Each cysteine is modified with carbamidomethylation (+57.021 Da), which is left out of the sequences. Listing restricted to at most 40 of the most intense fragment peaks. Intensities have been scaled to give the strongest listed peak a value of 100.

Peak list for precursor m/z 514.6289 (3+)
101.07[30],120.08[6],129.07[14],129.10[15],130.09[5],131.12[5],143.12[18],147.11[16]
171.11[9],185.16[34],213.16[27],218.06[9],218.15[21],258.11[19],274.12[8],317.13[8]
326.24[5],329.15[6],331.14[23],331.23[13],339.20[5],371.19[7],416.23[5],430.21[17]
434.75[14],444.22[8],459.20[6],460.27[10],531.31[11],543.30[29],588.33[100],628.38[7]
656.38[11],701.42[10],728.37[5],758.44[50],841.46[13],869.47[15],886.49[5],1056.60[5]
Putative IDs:
#1 VLICGLQGLGAEIAK: 0.99
Modified residues: only the fixed ones; Chemical formula: C68H120N18O20S; Intensity explained: 91%; Cleavages seen: 13 of 14; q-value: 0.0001; Stretches of unproven order: V1-L2
Peak identities:
y6 588.33
y8 758.44
a2 185.16
imm Q 101.07
b5 543.30
b2 213.16
internal ICG 331.14
y2 218.15
internal GAE 258.11
internal GL-CO 143.12
y1 147.11
y1-H2O 129.10
y9-NH3 869.47
internal GA 129.07
y9-H2O++ 434.75
b8 841.46
y3 331.23
b6 656.38
y5 531.31
y7 701.42
y4 460.27
internal GL 171.11
internal CG 218.06
internal IC 274.12
internal LICG 444.22
internal LGAE 371.19
a6 628.38
internal CGLQ 459.20
y1-NH3 130.09
b3 326.24
y11 1056.60
y9 886.49

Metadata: The sample was sourced from Marchantia polymorpha. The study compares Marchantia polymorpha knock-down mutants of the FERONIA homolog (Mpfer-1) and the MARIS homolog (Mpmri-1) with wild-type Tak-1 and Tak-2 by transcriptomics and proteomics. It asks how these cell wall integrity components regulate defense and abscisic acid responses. Experimental condition: run type: fraction series; material: thallus with rhizoids; pooled conditions: Tak-1, Tak-2, Mpfer-1, Mpmri-1; extract: strong cation exchange fractionation; fraction: SCX fraction 7. Digested with trypsin. Acquisition: HCD on Q Exactive Plus.